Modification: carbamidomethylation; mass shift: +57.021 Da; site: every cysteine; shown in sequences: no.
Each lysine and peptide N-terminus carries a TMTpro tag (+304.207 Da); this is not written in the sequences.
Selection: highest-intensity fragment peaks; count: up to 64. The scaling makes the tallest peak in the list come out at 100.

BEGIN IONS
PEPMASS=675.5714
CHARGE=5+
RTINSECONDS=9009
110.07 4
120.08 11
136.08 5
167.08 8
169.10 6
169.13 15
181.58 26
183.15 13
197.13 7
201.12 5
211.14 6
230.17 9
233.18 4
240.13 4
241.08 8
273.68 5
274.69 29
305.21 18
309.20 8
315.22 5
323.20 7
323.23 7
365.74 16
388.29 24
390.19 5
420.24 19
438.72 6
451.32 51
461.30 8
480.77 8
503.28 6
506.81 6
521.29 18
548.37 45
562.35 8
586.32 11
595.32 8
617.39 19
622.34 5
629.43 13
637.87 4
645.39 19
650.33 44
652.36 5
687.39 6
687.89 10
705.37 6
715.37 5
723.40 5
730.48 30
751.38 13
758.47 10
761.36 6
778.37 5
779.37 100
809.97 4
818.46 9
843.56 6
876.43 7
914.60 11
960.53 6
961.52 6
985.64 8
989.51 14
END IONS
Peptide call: DTEEPLPVKESDQTLAALLS[Phospho]PK
Match confidence: secure, 99%
Chemical formula: C128[13C]21H249N28[15N]6O50P
Monoisotopic mass: 3372.8251 Da
Mass error: -1.3 ppm
Matched intensity: 68%
Bonds covered: 9 of 21
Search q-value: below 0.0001
Measured neutral mass: 3372.821 Da
Residues the ladder does not order: P7-L19
Peak identities: 169.13 is internal PV-CO, 183.15 is internal PL-CO, 197.13 is internal PV, 211.14 is internal PL, 274.69 is y(2) 2+, 305.21 is cleaved tag, 309.20 is y(3)-H3PO4 2+, 365.74 is y(4)-H3PO4 2+, 420.24 is b(1), 451.32 is y(1), 503.28 is b(2)-H2O, 521.29 is b(2), 548.37 is y(2), 562.35 is internal KE, 617.39 is y(3)-H3PO4, 622.34 is a(3), 629.43 is internal PVK, 650.33 is b(3), 715.37 is y(3), 730.48 is y(4)-H3PO4, 751.38 is a(4), 758.47 is internal PVKE, 761.36 is b(4)-H2O, 779.37 is b(4), 843.56 is y(5)-H3PO4, 876.43 is b(5), 914.60 is y(6)-H3PO4, 960.53 is internal PVKESD, 961.52 is a(6), 985.64 is y(7)-H3PO4, 989.51 is b(6)

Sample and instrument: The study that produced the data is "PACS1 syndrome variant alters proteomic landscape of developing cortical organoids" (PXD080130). The material is from Homo sapiens. Recorded for this sample: material: cortical organoids. Protease for the digest: trypsin. Which instrument and fragmentation? Orbitrap Fusion Lumos and HCD.